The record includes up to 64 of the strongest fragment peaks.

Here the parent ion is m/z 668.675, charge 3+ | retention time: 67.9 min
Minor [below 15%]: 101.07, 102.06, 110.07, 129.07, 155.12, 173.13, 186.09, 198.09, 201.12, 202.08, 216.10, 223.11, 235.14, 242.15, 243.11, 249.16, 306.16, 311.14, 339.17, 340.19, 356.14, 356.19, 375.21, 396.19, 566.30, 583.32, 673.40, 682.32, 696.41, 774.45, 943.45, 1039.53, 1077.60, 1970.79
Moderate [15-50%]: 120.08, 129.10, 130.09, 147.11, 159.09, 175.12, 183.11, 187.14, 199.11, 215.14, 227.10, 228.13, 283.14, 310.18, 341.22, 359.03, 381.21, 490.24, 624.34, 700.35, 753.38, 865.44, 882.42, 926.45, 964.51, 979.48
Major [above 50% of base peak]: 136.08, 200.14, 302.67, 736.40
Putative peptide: NLIQNLGASNPEEGSVAYK
How sure: 99%
Modified residues: none; Molecular formula: C86H138N24O31; Monoisotopic mass: 2002.9960 Da; Measured neutral mass: 2003.003 Da; Order taken from the database: N1-L2, Q4-N5, G7-N10, G14-V16
Peaks accounted for:
a2	200.14
imm. Y	136.08
b7-17	736.40
y9	979.48
b2	228.13
int(PE)	227.10
y6	624.34
y7	753.38
y1	147.11
y1-18	129.10
y8	882.42
y1-17	130.09
int(PE-28)	199.11
b3	341.22
y3	381.21
y9(2+)	490.24
y2	310.18
b6	696.41
int(IQN)	356.19
imm. Q	101.07
int(PEE)	356.14
int(GAS-18)	198.09
int(SN)	202.08
int(QN)	243.11
imm. E	102.06
b5	583.32
b5-17	566.30
int(IQ)	242.15
int(GAS)	216.10
int(GA)	129.07

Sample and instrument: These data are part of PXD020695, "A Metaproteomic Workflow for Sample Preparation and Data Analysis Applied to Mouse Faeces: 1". Conditions of this sample: organism: mouse gut metagenome; material: faeces. Digestion protease: trypsin. The spectra come from Q Exactive HF, and fragmentation was by HCD.